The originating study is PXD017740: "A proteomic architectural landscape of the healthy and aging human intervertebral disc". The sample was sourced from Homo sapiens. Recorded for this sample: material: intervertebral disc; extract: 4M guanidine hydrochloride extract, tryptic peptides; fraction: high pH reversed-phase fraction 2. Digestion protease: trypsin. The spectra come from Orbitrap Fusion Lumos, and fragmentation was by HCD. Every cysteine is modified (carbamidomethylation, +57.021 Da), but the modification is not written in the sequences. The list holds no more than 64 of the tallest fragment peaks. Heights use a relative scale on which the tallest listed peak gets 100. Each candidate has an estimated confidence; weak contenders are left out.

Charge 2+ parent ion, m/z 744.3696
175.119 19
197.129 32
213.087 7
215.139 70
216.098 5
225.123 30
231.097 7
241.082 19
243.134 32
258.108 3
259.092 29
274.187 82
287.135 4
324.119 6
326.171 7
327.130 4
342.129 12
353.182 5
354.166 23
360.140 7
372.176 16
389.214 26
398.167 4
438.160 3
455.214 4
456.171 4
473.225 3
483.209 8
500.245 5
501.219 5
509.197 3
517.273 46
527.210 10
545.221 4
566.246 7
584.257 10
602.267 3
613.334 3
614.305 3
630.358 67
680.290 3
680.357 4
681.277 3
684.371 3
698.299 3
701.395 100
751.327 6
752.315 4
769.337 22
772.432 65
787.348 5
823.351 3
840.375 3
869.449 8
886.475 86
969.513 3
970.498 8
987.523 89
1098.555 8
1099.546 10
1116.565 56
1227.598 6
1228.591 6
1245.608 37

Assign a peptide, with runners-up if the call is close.
ELQ[Deamidated]ETNAALQDVR (99%)

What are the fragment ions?
701.40  y6
987.52  y9
886.48  y8
274.19  y2
215.14  a2
630.36  y5
772.43  y7
1116.57  y10
517.27  y4
1245.61  y11
243.13  b2
225.12  b2-H2O
259.09  Q[Deamidated]E internal
389.21  y3
354.17  b3-H2O
769.34  b7-H2O
241.08  Q[Deamidated]E-H2O internal
175.12  y1
372.18  b3
342.13  Q[Deamidated]ET-H2O internal
584.26  b5-H2O
1098.56  y10-H2O
869.45  y8-NH3
970.50  y9-NH3
483.21  b4-H2O
213.09  ET-H2O internal
231.10  ET internal
360.14  Q[Deamidated]ET internal
1228.59  y11-NH3
1227.60  y11-H2O
787.35  b7
501.22  b4
500.25  y4-NH3
216.10  TN internal
287.14  TNA internal
614.31  y11-H2O²⁺
840.38  b8-H2O
473.23  a4
613.33  y5-NH3
698.30  b6-H2O
602.27  b5
969.51  y9-H2O
684.37  y6-NH3

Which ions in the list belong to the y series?
y1, y2, y3, y4, y5, y6, y7, y8, y9, y10 and y11.

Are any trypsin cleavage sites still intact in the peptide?
Zero missed sites.

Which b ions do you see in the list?
b2, b3, b4, b5 and b7.

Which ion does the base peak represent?
Ion: y6. m/z: 701.395. Corresponds to the last 6 residues (ALQDVR), charge 1+.